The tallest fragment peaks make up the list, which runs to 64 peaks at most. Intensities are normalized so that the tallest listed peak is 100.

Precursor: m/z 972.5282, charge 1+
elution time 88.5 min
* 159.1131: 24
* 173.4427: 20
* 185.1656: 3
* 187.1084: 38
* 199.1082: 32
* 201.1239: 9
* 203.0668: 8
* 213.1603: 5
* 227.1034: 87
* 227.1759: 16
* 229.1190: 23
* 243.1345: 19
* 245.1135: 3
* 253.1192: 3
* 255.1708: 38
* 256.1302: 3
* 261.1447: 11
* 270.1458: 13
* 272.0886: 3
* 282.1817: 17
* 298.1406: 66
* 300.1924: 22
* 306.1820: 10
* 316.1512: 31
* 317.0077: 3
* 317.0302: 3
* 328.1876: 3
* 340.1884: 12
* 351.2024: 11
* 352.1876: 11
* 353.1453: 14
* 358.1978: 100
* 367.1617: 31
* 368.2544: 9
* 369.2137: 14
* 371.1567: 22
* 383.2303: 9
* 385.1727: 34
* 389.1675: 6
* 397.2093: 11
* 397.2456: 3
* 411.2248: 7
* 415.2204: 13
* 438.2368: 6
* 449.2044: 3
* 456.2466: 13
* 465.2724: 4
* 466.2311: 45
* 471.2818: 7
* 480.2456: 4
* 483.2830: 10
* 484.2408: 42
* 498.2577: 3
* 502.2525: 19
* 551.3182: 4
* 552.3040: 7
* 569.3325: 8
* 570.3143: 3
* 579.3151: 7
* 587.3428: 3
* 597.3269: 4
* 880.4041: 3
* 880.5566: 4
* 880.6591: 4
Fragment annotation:
261.14  y2
358.20  y3
471.28  y4
187.11  b2
300.19  b3
415.22  b4
502.25  b5
243.13  y2-H2O
340.19  y3-H2O
397.21  b4-H2O
484.24  b5-H2O
597.33  b6-H2O
159.11  a2
298.14  internal-IDS-H2O
316.15  internal-IDS
328.19  internal-VID
First choice: SVIDSLPEI (prob. 0.99)
Mods: none
Calculated mass: 971.5175 Da
Protein: Zinc finger MYM-type protein 1 (ZMYM1, Q5SVZ6)
Protein positions: 818-826
Measured neutral mass: 971.521 Da
Order not fixed by the main ion series: S1-V2, E8-I9

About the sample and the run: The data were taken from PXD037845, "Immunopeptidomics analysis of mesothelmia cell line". Derived from Homo sapiens. Note that the peptides were measured with no protease digestion. The mass spectrometer was Orbitrap Fusion.